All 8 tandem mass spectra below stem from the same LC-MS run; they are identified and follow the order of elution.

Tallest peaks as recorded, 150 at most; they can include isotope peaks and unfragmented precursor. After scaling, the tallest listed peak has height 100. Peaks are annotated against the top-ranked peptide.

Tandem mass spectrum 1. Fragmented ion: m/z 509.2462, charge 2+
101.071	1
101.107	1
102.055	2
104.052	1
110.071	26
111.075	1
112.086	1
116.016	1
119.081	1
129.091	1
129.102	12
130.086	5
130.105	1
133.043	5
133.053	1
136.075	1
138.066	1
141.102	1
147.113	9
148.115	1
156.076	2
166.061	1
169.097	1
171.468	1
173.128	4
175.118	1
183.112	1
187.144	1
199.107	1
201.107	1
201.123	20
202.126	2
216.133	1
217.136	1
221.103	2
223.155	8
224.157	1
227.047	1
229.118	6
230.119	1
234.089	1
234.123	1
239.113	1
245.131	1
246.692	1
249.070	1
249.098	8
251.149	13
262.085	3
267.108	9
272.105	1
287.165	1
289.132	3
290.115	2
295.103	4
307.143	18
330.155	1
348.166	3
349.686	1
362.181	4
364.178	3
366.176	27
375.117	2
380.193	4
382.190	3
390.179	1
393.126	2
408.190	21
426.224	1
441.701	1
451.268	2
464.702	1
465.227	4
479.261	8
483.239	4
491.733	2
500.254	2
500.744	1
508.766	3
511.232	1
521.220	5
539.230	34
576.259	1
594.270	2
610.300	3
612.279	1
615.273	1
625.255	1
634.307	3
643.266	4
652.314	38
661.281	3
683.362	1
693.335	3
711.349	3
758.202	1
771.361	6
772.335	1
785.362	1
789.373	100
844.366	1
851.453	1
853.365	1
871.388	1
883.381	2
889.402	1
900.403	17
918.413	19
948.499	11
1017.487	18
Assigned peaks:
y1: 147.113
y2: 307.143
y3: 408.190
y4: 539.230
y5: 652.314
y6: 789.373
y7: 918.413
b2: 229.118
b3: 366.176
b4: 479.261
b5: 610.300
b6: 711.349
y1-H2O: 129.102
y1-NH3: 130.086
y2-H2O: 289.132
y2-NH3: 290.115
y3-H2O: 390.179
y4-H2O: 521.220
y5-H2O: 634.307
y6-H2O: 771.361
y7-H2O: 900.403
b3-H2O: 348.166
b6-H2O: 693.335
b7-H2O: 853.365
a2: 201.123
a4: 451.268
prec: 1017.487
int(LM-CO): 217.136
int(HL-CO): 223.155
int(TC[Carbamidomethyl]-CO): 234.089
int(EH-CO): 239.113
int(LM): 245.131
int(EH-H2O): 249.098
int(HL): 251.149
int(TC[Carbamidomethyl]): 262.085
int(EH): 267.108
int(EHL-H2O): 362.181
int(MTC[Carbamidomethyl]-H2O): 375.117
int(EHL): 380.193
int(HLM): 382.190
int(MTC[Carbamidomethyl]): 393.126
int(HLMT): 483.239
int(EHLM): 511.232
Imm-K: 101.107
Imm-E: 102.055
Imm-M: 104.052
Imm-H: 110.071
Imm-C(cam): 133.043
Imm-H+i: 111.075
y1-H2O+i: 130.105
y1+i: 148.115
a2+i: 202.126
int(HL-CO)+i: 224.157
Proposed peptide: VEHLMTC[Carbamidomethyl]K
ID confidence: secure
Other contenders: none in contention
Chemical formula: C42H72N12O13S2; Explained intensity: 85%; Bond coverage: 7 of 7; Precursor neutral mass: 1016.478 Da; Residues the ladder does not order: none

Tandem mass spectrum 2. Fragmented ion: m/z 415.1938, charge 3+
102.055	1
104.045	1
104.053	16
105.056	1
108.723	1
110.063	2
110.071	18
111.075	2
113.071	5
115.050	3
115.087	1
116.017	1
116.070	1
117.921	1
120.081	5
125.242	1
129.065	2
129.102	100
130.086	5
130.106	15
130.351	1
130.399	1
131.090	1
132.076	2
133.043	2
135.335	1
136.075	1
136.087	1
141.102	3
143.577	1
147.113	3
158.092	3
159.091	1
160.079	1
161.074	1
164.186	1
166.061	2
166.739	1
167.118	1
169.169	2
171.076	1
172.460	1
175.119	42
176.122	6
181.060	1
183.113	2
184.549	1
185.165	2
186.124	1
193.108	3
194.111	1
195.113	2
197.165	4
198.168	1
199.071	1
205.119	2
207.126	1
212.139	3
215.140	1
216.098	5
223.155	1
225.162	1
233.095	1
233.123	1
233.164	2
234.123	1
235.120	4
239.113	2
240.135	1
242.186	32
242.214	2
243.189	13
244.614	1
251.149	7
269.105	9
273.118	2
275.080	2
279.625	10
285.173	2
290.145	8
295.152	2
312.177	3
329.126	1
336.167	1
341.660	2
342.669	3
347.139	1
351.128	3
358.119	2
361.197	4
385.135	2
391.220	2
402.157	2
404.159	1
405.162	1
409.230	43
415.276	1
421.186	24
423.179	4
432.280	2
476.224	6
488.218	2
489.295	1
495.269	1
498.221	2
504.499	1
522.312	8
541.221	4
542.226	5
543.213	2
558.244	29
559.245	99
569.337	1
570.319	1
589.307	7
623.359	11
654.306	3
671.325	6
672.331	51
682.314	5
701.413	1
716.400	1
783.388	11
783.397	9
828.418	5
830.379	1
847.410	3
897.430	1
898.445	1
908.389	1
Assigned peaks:
y1: 175.119
y2: 312.177
y3: 409.230
y3^2: 205.119
y4: 522.312
y5: 623.359
y6: 783.397
y7: 897.430
b2: 115.050
b4: 347.139
y1-NH3: 158.092
y2-NH3: 295.152
y3-H2O: 391.220
b4-H2O: 329.126
int(GMTN): 404.159
Imm-M: 104.053
Imm-H: 110.071
Imm-C(cam): 133.043
Imm-M+i: 105.056
Imm-H+i: 111.075
y1+i: 176.122
Proposed peptide: GGMTNC[Carbamidomethyl]TLPHR
ID confidence: secure
Other contenders: none in contention
Chemical formula: C49H82N18O16S2; Explained intensity: 23%; Bond coverage: 8 of 10; Precursor neutral mass: 1242.560 Da; Residues the ladder does not order: M3-T4

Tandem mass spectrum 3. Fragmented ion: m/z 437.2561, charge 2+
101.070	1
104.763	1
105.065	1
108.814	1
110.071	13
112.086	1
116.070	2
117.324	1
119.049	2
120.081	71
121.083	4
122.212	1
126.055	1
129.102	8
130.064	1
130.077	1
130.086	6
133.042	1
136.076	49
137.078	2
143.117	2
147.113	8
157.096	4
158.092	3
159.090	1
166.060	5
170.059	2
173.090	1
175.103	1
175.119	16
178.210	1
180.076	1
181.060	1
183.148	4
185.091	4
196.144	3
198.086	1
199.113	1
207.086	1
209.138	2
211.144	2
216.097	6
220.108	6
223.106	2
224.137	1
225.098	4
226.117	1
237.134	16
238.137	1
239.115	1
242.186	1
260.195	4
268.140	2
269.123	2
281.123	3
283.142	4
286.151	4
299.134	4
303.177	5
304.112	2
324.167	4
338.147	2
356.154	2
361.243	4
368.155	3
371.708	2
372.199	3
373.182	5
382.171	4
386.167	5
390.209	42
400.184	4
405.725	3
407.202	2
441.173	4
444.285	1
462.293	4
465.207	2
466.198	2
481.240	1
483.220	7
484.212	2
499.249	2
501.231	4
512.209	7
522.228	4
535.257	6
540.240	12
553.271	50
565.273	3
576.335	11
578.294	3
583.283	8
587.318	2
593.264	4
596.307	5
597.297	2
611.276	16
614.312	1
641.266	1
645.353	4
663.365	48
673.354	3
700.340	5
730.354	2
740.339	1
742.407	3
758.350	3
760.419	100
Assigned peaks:
y1: 147.113
y2: 260.195
y3: 361.243
y4: 462.293
y5: 576.335
y6: 663.365
y7: 760.419
b2: 211.144
b6: 614.312
y1-H2O: 129.102
y1-NH3: 130.086
y2-H2O: 242.186
y4-H2O: 444.285
y6-H2O: 645.353
y7-H2O: 742.407
y7-H2O^2: 371.708
y7-NH3^2: 372.199
b6-H2O: 596.307
a2: 183.148
int(PSN-H2O): 281.123
int(PSN): 299.134
int(PSNT): 400.184
int(PSNTT): 501.231
Proposed peptide: IPSNTTLK
ID confidence: secure
Other contenders: none in contention
Chemical formula: C38H68N10O13; Explained intensity: 32%; Bond coverage: 7 of 7; Precursor neutral mass: 872.498 Da; Residues the ladder does not order: none

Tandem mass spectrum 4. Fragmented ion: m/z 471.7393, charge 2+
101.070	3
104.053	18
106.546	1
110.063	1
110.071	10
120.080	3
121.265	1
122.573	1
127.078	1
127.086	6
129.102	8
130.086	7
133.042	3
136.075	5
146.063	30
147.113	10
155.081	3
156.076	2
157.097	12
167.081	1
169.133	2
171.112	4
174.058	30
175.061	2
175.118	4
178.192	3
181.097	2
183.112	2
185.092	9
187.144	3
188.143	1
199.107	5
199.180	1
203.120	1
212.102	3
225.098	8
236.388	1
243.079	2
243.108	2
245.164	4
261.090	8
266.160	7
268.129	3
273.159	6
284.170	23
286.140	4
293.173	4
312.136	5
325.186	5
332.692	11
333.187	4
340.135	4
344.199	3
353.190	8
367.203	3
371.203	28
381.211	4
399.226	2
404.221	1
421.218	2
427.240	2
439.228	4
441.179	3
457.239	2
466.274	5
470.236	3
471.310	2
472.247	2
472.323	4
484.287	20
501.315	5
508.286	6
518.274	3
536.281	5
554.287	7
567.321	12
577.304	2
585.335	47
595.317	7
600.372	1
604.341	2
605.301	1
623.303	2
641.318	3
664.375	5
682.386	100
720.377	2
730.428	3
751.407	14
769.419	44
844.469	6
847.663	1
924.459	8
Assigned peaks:
y1: 147.113
y2: 284.170
y3: 371.203
y4: 484.287
y5: 585.335
y5^2: 293.173
y6: 682.386
y7: 769.419
b1: 174.058
b2: 261.090
y1-H2O: 129.102
y1-NH3: 130.086
y2-H2O: 266.160
y3-H2O: 353.190
y4-H2O: 466.274
y5-H2O: 567.321
y6-H2O: 664.375
y6-H2O^2: 332.692
y6-NH3^2: 333.187
y7-H2O: 751.407
b2-H2O: 243.079
b3-H2O: 340.135
b4-H2O: 441.179
a1: 146.063
int(SP-CO): 157.097
int(SP-H2O): 167.081
int(PT-CO): 171.112
int(PT-H2O): 181.097
int(SP): 185.092
int(PT): 199.107
int(SH): 225.098
int(SPT-H2O): 268.129
int(SPT): 286.140
int(SPTI): 399.226
int(TISH): 439.228
int(PTISH): 536.281
Imm-M: 104.053
Imm-H: 110.071
b1+i: 175.061
Proposed peptide: [Acetyl]-MSPTISHK
ID confidence: secure
Other contenders: none in contention
Chemical formula: C40H67N11O13S; Explained intensity: 77%; Bond coverage: 7 of 7; Precursor neutral mass: 941.464 Da; Residues the ladder does not order: none

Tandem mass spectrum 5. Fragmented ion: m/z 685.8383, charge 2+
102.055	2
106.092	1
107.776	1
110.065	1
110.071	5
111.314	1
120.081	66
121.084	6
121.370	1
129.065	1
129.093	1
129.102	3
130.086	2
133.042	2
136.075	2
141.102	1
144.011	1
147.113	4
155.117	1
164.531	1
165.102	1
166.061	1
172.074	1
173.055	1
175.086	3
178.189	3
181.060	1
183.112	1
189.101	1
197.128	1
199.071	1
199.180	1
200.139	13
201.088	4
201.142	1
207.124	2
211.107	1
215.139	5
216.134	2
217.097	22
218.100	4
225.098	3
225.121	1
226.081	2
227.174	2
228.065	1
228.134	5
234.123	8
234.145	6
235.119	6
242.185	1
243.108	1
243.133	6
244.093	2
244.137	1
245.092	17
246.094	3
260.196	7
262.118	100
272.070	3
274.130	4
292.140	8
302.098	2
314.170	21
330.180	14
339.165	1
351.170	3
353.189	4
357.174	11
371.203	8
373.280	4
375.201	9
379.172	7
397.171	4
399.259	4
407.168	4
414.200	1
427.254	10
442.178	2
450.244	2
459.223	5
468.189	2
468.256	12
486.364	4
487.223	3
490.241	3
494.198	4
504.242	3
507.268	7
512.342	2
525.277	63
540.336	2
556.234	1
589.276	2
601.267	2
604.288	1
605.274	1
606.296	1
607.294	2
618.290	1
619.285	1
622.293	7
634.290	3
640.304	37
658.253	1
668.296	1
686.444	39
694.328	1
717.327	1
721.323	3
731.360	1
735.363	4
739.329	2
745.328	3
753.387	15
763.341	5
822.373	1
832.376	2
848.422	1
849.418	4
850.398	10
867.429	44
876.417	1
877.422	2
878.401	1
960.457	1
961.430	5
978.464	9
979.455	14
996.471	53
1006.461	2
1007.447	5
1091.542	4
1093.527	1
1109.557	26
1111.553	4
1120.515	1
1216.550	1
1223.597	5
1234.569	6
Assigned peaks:
y1: 147.113
y2: 234.145
y3: 371.203
y4: 468.256
y5: 525.277
y6: 640.304
y7: 753.387
y8: 867.429
y9: 996.471
y10: 1109.557
y11: 1223.597
b2: 262.118
b3: 375.201
b4: 504.242
b5: 618.290
y1-H2O: 129.102
y1-NH3: 130.086
y2-H2O: 216.134
y3-H2O: 353.189
y4-H2O: 450.244
y5-H2O: 507.268
y6-H2O: 622.293
y8-H2O: 849.418
y8-NH3: 850.398
y9-H2O: 978.464
y9-NH3: 979.455
y10-H2O: 1091.542
b2-NH3: 245.092
b4-NH3: 487.223
a2: 234.123
int(DG): 173.055
int(NI-CO): 200.139
int(PH-CO): 207.124
int(IE-CO): 215.139
int(HS): 225.098
int(IE-H2O): 225.121
int(EN-H2O): 226.081
int(NI): 228.134
int(PH): 235.119
int(IE): 243.133
int(EN): 244.093
int(GPH): 292.140
int(NIE-H2O): 339.165
int(NIE): 357.174
int(GPHS): 379.172
int(DGPH): 407.168
Imm-E: 102.055
Imm-H: 110.071
Imm-F: 120.081
Imm-F+i: 121.084
int(NI-CO)+i: 201.142
int(IE)+i: 244.137
b2-NH3+i: 246.094
Proposed peptide: FNIENIDGPHSK
ID confidence: secure
Other contenders: none in contention
Chemical formula: C60H91N17O20; Explained intensity: 70%; Bond coverage: 11 of 11; Precursor neutral mass: 1369.662 Da; Residues the ladder does not order: none

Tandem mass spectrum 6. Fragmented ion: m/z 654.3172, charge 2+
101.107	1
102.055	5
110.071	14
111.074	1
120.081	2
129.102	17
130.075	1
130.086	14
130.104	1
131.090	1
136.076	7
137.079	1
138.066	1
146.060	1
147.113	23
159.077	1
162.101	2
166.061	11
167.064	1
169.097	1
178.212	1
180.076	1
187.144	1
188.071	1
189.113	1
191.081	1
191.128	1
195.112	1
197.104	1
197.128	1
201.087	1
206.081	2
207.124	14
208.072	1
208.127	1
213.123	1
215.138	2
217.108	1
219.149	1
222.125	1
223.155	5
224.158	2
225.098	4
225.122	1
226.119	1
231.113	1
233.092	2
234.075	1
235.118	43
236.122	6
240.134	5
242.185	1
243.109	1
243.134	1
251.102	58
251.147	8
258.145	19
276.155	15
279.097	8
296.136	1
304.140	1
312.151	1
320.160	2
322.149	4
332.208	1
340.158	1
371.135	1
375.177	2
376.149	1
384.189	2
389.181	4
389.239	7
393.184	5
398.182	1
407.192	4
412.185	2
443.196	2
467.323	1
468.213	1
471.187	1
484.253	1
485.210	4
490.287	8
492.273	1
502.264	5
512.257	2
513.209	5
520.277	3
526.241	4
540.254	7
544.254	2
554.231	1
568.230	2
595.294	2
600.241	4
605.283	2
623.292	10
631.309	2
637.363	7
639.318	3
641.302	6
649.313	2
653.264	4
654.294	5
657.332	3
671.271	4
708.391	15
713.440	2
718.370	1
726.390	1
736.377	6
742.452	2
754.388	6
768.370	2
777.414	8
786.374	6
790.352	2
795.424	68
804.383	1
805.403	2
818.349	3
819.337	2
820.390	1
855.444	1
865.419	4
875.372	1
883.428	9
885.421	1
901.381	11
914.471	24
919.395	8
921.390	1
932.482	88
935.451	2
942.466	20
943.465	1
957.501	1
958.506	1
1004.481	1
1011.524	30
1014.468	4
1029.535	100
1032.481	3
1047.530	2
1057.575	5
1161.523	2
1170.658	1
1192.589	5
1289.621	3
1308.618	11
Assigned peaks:
y1: 147.113
y2: 276.155
y3: 389.239
y4: 490.287
y6: 708.391
y7: 795.424
y8: 932.482
y9: 1029.535
y10: 1192.589
b2: 279.097
b3: 376.149
b4: 513.209
b5: 600.241
b6: 671.271
b7: 818.349
b8: 919.395
b9: 1032.481
b10: 1161.523
y1-H2O: 129.102
y1-NH3: 130.086
y2-H2O: 258.145
y7-H2O: 777.414
y8-H2O: 914.471
y9-H2O: 1011.524
b8-H2O: 901.381
b9-H2O: 1014.468
a2: 251.102
a4: 485.210
a7: 790.352
a9: 1004.481
int(SA): 159.077
int(TL-CO): 187.144
int(HS-CO): 197.104
int(TL-H2O): 197.128
int(PH-CO): 207.124
int(TL): 215.138
int(HS): 225.098
int(LE-H2O): 225.122
int(PH): 235.118
int(LE): 243.134
int(HSA): 296.136
int(PHS-H2O): 304.140
int(AFT): 320.160
int(PHS): 322.149
int(YPH): 398.182
int(SAFT): 407.192
int(PHSAF): 540.254
int(PHSAFT): 641.302
Imm-K: 101.107
Imm-E: 102.055
Imm-H: 110.071
Imm-F: 120.081
Imm-Y: 136.076
Imm-H+i: 111.074
y1-H2O+i: 130.104
y1-NH3+i: 131.090
Imm-Y+i: 137.079
int(PH-CO)+i: 208.127
int(PH)+i: 236.122
Proposed peptide: DYPHSAFTLEK
ID confidence: secure
Other contenders: none in contention
Chemical formula: C60H86N14O19; Explained intensity: 75%; Bond coverage: 10 of 10; Precursor neutral mass: 1306.620 Da; Residues the ladder does not order: none

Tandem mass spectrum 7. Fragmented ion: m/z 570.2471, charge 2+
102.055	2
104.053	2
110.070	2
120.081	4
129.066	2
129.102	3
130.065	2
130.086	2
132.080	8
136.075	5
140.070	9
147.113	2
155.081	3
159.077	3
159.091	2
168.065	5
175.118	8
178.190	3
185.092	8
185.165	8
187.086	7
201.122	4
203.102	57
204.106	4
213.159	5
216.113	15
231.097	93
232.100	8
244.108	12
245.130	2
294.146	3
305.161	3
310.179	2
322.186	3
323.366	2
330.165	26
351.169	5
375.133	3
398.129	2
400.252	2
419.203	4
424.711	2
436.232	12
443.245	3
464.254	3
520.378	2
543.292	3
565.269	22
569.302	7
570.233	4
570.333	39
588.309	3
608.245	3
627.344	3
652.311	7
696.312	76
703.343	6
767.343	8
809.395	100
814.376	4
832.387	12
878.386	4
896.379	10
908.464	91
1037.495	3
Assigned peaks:
y1: 147.113
y2: 294.146
y3: 351.169
y4: 464.254
y6: 652.311
y7: 767.343
y8: 896.379
b2: 244.108
y1-H2O: 129.102
y1-NH3: 130.086
y4-CH4SO: 400.252
y7-CH4SO: 703.343
y8-CH4SO: 832.387
a2: 216.113
Imm-E: 102.055
Imm-M: 104.053
Imm-W: 159.091
Proposed peptide: GWEDGMLGM[Oxidation]K
ID confidence: probable
Other contenders: none in contention
Chemical formula: C48H74N12O16S2; Explained intensity: 13%; Bond coverage: 7 of 9; Precursor neutral mass: 1138.480 Da; Residues the ladder does not order: G1-W2, G5-M6

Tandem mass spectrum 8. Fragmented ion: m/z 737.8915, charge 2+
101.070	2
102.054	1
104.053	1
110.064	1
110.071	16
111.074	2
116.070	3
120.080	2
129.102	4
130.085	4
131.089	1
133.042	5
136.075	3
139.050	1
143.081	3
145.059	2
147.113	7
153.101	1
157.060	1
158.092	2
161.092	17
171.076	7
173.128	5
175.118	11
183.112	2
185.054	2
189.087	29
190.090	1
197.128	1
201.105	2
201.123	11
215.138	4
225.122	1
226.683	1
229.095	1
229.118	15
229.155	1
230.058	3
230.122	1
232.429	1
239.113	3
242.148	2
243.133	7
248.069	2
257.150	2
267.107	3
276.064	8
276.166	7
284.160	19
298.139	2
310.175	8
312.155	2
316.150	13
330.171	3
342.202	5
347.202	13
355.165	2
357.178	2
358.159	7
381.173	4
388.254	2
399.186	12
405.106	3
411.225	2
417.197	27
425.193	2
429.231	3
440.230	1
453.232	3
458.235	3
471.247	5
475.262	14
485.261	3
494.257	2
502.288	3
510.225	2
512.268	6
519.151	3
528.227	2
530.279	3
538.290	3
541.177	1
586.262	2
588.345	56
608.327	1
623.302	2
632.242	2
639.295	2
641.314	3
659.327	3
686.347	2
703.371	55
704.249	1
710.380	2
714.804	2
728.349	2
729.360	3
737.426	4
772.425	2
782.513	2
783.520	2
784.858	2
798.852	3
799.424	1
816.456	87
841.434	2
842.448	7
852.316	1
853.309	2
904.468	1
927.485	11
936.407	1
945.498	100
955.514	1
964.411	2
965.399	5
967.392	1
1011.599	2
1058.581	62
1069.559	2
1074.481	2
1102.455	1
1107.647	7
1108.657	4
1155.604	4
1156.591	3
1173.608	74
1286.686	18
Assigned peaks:
y1: 175.118
y2: 276.166
y3: 347.202
y4: 475.262
y5: 588.345
y6: 703.371
y7: 816.456
y8: 945.498
y9: 1058.581
y10: 1173.608
y11: 1286.686
b2: 189.087
b4: 417.197
b5: 530.279
b6: 659.327
y1-NH3: 158.092
y4-NH3: 458.235
y6-NH3: 686.347
y7-NH3: 799.424
y8-H2O: 927.485
y10-H2O: 1155.604
y10-NH3: 1156.591
b2-H2O: 171.076
b3-H2O: 284.160
b4-H2O: 399.186
b5-H2O: 512.268
b6-H2O: 641.314
a2: 161.092
a5: 502.288
int(SL-CO): 173.128
int(SL-H2O): 183.112
int(SL): 201.123
int(LE-CO): 215.138
int(LE-H2O): 225.122
int(LD): 229.118
int(LQ): 242.148
int(LE): 243.133
int(SLD-H2O): 298.139
int(SLD): 316.150
int(LDL): 342.202
int(DLQ): 357.178
int(DLE): 358.159
int(SLDL): 429.231
int(LDLE): 471.247
Imm-Q: 101.070
Imm-E: 102.054
b2+i: 190.090
int(LD)+i: 230.122
Proposed peptide: TSLDLELDLQATR
ID confidence: secure
Other contenders: none in contention
Chemical formula: C62H107N17O24; Explained intensity: 78%; Bond coverage: 11 of 12; Precursor neutral mass: 1473.768 Da; Residues the ladder does not order: T1-S2

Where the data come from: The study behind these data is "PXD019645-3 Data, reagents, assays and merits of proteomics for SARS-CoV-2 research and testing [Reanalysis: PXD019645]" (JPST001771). Recorded for this sample: material: cells. The protein sample was treated with trypsin for digestion. The peptides were measured on Orbitrap Fusion Lumos.